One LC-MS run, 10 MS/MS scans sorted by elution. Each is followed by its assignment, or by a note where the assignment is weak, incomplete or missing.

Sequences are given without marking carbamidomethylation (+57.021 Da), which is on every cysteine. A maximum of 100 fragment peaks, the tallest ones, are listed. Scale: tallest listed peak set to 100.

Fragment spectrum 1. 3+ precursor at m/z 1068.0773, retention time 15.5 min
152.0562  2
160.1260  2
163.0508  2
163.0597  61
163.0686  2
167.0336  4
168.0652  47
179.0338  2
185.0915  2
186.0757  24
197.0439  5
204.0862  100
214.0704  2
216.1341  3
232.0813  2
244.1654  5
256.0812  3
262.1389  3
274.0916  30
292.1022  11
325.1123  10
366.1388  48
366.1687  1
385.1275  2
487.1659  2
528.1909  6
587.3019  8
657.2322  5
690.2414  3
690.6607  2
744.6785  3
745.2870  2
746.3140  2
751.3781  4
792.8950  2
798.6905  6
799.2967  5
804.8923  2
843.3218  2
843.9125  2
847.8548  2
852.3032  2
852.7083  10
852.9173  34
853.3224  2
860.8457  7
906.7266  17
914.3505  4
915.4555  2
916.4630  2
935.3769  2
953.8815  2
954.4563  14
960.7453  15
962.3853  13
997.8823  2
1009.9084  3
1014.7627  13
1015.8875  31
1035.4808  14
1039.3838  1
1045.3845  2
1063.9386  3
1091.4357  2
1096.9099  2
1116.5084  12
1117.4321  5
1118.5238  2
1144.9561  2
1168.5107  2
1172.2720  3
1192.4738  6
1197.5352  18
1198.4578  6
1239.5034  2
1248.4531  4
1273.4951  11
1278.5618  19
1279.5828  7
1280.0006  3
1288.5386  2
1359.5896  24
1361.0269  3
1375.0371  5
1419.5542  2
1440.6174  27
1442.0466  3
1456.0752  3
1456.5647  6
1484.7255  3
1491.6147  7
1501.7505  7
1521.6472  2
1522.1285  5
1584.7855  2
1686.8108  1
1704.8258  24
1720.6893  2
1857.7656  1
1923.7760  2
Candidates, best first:
1) SCHLCN(HexNAc4Hex5NeuAc1)ASDPK [90%]
Identified fragments: ox HexNAc-2H2O = 168.0652; ox HexNAc-H2O = 186.0757; ox HexNAc = 204.0862; y2 = 244.1654; ox NeuAc-H2O = 274.0916; ox NeuAc = 292.1022; ox HexHexNAc = 366.1388; b3 = 385.1275; ox Hex2HexNAc = 528.1909; ox HexHexNAcNeuAc = 657.2322; Y1++ = 746.3140; b7 = 843.3218; Y2++ = 847.8548; Y4++ = 1009.9084; b9 = 1045.3845; Y0 = 1288.5386; Y1 = 1491.6147

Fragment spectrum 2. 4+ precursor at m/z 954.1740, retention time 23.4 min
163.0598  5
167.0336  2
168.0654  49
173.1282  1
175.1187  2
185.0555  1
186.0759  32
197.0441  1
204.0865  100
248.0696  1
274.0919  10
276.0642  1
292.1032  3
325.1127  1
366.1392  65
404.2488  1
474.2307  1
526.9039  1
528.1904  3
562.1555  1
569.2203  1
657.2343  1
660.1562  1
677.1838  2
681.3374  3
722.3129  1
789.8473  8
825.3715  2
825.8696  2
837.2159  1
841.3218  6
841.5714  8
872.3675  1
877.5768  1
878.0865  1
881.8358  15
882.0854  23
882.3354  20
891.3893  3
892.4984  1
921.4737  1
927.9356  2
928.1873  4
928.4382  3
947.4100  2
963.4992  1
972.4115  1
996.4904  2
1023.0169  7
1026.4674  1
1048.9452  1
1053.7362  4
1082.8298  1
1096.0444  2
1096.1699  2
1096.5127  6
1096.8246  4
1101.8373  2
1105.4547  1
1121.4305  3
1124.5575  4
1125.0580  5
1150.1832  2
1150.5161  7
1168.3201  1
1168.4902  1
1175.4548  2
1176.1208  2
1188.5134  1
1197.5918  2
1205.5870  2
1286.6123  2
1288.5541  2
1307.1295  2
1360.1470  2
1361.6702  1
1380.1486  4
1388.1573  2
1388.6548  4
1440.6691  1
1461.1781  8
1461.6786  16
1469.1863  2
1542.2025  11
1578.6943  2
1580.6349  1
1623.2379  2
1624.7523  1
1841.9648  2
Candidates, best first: no peptide assigned

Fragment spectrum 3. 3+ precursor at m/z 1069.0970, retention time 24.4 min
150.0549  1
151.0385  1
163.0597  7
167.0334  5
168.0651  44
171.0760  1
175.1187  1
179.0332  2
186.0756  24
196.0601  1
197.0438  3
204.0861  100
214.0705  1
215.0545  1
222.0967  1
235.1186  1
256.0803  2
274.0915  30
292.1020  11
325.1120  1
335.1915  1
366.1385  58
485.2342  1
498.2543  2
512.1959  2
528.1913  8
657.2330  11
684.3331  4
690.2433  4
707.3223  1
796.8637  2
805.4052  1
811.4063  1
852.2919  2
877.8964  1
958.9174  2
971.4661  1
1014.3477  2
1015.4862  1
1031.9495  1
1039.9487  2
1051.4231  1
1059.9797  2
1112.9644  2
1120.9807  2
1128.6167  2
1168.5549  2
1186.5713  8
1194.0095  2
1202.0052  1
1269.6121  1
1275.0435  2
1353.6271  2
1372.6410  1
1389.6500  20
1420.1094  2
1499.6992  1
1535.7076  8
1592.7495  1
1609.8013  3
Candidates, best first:
1) N(HexNAc3Hex6Fuc1NeuAc1)TTSVWYTSK [90%]
Identified fragments: ox HexNAc-2H2O = 168.0651; ox HexNAc-H2O = 186.0756; ox HexNAc = 204.0861; ox NeuAc-H2O = 274.0915; ox NeuAc = 292.1020; y3 = 335.1915; ox HexHexNAc = 366.1385; b5-H2O = 485.2342; y4 = 498.2543; ox HexHexNAcFuc = 512.1959; ox Hex2HexNAc = 528.1913; ox HexHexNAcNeuAc = 657.2330; y5 = 684.3331; Y2++ = 796.8637; Y3++ = 877.8964; Y4++ = 958.9174; y8 = 971.4661; Y5++ = 1039.9487; Y0 = 1186.5713; Y1 = 1389.6500; Y1+Fuc = 1535.7076; Y2 = 1592.7495

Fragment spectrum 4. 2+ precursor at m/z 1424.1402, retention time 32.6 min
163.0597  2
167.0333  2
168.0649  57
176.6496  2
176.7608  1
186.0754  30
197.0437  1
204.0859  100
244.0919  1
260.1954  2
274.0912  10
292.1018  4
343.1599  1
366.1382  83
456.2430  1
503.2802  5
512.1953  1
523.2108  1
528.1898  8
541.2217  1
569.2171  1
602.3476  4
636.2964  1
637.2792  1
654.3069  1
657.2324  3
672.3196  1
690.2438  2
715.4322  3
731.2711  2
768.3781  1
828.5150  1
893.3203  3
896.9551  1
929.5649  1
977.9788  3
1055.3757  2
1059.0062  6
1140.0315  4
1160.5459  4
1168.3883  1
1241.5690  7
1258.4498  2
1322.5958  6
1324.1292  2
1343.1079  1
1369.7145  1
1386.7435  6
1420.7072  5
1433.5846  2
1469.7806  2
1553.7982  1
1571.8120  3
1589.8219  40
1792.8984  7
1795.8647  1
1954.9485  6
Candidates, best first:
1) EVNDTLLVNELK plus an N-glycan near 1461 Da; its composition is open [90%]
Identified fragments: ox HexNAc-2H2O = 168.0649; ox HexNAc-H2O = 186.0754; ox HexNAc = 204.0859; int NE = 244.0919; y2 = 260.1954; b3 = 343.1599; ox HexHexNAc = 366.1382; int LVNE = 456.2430; y4 = 503.2802; ox Hex2HexNAc = 528.1898; b5-H2O = 541.2217; y5 = 602.3476; b6-H2O = 654.3069; b6 = 672.3196; y6 = 715.4322; b7-NH3 = 768.3781; y7 = 828.5150; Y2++ = 896.9551; y8 = 929.5649; Y3++ = 977.9788; Y4++ = 1059.0062; Y5++ = 1140.0315; Y0 = 1386.7435; Y1 = 1589.8219; Y2 = 1792.8984; Y3 = 1954.9485

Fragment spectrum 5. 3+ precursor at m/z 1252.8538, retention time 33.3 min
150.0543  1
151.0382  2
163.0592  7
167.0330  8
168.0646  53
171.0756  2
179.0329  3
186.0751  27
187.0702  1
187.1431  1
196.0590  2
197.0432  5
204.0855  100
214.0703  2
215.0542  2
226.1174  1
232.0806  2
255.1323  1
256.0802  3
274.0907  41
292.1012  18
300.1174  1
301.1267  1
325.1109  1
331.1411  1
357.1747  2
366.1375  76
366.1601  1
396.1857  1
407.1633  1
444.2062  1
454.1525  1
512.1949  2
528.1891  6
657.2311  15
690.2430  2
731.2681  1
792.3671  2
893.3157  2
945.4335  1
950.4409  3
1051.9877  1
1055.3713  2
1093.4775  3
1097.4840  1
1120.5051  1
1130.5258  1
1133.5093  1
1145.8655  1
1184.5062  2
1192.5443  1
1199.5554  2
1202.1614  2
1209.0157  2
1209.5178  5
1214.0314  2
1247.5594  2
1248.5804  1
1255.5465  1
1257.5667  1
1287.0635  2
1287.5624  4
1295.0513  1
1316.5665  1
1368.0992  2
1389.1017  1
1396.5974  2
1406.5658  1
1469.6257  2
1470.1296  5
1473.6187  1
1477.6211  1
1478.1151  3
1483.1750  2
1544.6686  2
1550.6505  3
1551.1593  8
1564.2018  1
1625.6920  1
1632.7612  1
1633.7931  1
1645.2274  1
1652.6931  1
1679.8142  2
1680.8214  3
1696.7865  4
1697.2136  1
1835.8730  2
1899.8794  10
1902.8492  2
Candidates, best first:
1) TLLN(HexNAc4Hex5Fuc1NeuAc1)ASCDNM(ox)LMGIK [90%]
Identified fragments: ox HexNAc-2H2O = 168.0646; ox HexNAc-H2O = 186.0751; a2 = 187.1431; ox HexNAc = 204.0855; ox NeuAc-H2O = 274.0907; ox NeuAc = 292.1012; ox HexHexNAc = 366.1375; ox HexHexNAcFuc = 512.1949; ox Hex2HexNAc = 528.1891; ox HexHexNAcNeuAc = 657.2311; Y1++ = 950.4409; Y2++ = 1051.9877; y9 = 1097.4840; y10-CH4SO = 1120.5051; y10 = 1184.5062; Y4++ = 1214.0314; y11 = 1255.5465; Y5++ = 1295.0513; Y0 = 1696.7865; Y1 = 1899.8794

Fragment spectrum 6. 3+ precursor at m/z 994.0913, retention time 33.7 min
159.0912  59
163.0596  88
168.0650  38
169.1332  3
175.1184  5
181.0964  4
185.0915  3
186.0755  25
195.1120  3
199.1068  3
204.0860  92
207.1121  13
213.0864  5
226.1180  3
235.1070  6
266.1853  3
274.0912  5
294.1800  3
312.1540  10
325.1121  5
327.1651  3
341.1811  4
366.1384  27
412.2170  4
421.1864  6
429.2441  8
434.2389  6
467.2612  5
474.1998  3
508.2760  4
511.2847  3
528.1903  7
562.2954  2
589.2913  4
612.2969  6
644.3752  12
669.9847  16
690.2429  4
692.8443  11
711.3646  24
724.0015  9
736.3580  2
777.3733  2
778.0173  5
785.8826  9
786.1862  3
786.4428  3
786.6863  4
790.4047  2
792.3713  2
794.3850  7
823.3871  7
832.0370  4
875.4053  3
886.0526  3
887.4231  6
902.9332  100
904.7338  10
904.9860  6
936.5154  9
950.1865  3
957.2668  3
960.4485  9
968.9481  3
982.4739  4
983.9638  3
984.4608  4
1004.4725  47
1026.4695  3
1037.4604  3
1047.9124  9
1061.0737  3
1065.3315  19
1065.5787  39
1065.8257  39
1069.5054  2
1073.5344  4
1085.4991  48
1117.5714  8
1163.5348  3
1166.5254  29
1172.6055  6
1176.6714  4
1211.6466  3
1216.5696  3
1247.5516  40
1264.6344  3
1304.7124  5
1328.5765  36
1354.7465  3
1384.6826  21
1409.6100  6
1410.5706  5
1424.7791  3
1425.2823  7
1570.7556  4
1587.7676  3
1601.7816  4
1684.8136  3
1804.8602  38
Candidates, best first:
1) AYWPDVIHSFPN(HexNAc2Hex6)R [90%]
Identified fragments: imm(W) = 159.0912; ox HexNAc-2H2O = 168.0650; y1 = 175.1184; int PD-CO = 185.0915; ox HexNAc-H2O = 186.0755; ox HexNAc = 204.0860; a2 = 207.1121; int PD = 213.0864; b2 = 235.1070; int PDV = 312.1540; ox HexHexNAc = 366.1384; b3 = 421.1864; ox Hex2HexNAc = 528.1903; int PDVIH = 562.2954; Y2+++ = 669.9847; Y3+++ = 724.0015; Y4+++ = 778.0173; Y5+++ = 832.0370; Y1++ = 902.9332; b8 = 982.4739; Y2++ = 1004.4725; b9 = 1069.5054; Y3++ = 1085.4991; Y4++ = 1166.5254; b10 = 1216.5696; Y5++ = 1247.5516; Y0 = 1601.7816; Y1 = 1804.8602

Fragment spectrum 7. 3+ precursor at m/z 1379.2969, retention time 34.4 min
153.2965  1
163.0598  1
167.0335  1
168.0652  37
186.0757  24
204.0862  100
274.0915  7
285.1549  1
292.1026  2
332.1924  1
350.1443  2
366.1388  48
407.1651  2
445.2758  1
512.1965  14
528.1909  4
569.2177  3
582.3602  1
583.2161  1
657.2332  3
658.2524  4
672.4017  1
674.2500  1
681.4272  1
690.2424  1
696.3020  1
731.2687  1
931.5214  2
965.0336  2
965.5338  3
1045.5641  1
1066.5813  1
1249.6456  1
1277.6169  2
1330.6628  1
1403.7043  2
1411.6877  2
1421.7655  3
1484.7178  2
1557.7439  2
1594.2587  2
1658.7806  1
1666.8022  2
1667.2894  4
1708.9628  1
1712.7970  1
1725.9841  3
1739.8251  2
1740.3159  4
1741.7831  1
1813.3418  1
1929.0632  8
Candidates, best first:
1) GLNIALVNGTTGAVLGQK, glycosylated (about 2409 Da of glycan, composition uncertain), taking the precursor as the M+1 isotope peak [90%]
Identified fragments: ox HexNAc-2H2O = 168.0652; ox HexNAc-H2O = 186.0757; ox HexNAc = 204.0862; ox NeuAc-H2O = 274.0915; b3 = 285.1549; ox NeuAc = 292.1026; y3 = 332.1924; ox HexHexNAc = 366.1388; y4 = 445.2758; ox HexHexNAcFuc = 512.1965; ox Hex2HexNAc = 528.1909; b6 = 582.3602; ox HexHexNAcNeuAc = 657.2332; y7 = 672.4017; b7 = 681.4272; y10 = 931.5214; Y1++ = 965.0336; Y1++ M+1 = 965.5338; y11 = 1045.5641; Y2++ = 1066.5813; Y0 = 1725.9841; Y1 = 1929.0632

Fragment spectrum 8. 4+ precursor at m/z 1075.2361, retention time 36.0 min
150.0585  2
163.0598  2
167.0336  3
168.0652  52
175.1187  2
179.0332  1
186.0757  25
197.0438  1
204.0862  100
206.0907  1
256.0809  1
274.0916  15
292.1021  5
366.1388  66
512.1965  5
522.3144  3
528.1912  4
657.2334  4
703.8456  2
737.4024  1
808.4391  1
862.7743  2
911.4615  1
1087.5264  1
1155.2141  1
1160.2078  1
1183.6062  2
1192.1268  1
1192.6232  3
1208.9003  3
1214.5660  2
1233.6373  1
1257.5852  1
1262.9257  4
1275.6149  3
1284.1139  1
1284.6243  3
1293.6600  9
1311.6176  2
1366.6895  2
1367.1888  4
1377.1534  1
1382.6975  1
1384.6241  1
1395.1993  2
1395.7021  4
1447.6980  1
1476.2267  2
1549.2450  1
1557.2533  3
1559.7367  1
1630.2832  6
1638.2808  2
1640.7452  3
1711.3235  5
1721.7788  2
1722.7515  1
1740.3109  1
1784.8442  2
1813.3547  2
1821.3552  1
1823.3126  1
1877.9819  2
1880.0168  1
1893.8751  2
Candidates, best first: no reliable match

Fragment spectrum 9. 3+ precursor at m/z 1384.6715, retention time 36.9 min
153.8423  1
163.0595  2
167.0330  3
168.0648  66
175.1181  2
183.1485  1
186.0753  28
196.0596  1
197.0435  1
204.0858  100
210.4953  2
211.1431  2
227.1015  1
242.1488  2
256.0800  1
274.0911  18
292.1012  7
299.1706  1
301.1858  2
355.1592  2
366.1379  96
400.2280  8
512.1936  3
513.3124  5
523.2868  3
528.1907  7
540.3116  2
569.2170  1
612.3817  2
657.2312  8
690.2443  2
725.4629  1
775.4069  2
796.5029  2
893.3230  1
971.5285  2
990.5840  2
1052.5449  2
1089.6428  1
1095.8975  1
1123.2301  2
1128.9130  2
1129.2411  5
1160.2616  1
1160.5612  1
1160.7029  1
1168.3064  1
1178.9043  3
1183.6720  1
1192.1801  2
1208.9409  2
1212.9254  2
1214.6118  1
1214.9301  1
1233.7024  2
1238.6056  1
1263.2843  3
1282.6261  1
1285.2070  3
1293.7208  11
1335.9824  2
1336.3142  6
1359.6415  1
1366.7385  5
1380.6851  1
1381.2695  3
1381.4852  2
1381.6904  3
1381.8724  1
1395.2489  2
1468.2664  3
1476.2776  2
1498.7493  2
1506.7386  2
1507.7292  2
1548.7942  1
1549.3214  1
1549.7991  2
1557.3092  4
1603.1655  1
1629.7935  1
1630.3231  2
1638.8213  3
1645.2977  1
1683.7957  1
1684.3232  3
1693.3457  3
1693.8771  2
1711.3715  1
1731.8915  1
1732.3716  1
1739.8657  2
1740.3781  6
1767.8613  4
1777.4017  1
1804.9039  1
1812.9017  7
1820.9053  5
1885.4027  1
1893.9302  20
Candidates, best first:
1) QLINALQINNTAVGHALVLPAGR plus an N-glycan near 1769 Da; its composition is open [90%]
Identified fragments: ox HexNAc-2H2O = 168.0648; y1 = 175.1181; int LP-CO = 183.1485; ox HexNAc-H2O = 186.0753; ox HexNAc = 204.0858; int LP = 211.1431; b2 = 242.1488; int INA = 299.1706; ox HexHexNAc = 366.1379; y4 = 400.2280; ox HexHexNAcFuc = 512.1936; y5 = 513.3124; b5-NH3 = 523.2868; ox Hex2HexNAc = 528.1907; b5 = 540.3116; y6 = 612.3817; y7 = 725.4629; y8 = 796.5029; y10 = 990.5840; y11 = 1089.6428; Y0++ = 1192.1801; Y1++ = 1293.7208; Y1+Fuc++ = 1366.7385; Y2++ = 1395.2489; Y3++ = 1476.2776; Y4++ = 1557.3092

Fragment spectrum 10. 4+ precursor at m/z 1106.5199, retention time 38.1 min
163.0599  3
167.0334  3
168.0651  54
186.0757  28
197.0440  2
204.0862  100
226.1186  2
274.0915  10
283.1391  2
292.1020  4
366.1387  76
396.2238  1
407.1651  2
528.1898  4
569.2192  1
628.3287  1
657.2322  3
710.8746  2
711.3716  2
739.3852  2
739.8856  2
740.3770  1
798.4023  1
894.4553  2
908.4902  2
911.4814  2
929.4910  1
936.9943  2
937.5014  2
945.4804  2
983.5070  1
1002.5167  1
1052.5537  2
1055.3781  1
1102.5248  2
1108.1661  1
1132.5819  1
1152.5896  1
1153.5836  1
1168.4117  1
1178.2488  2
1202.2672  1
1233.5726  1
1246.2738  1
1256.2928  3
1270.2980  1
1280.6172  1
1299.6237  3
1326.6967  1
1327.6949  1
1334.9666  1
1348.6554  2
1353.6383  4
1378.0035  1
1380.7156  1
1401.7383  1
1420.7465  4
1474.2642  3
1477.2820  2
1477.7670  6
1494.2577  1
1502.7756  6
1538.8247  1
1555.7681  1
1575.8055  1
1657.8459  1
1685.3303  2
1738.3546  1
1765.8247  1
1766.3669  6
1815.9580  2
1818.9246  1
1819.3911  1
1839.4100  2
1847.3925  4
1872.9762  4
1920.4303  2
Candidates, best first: unknown

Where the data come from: The protease used was trypsin. The data were collected using HCD fragmentation.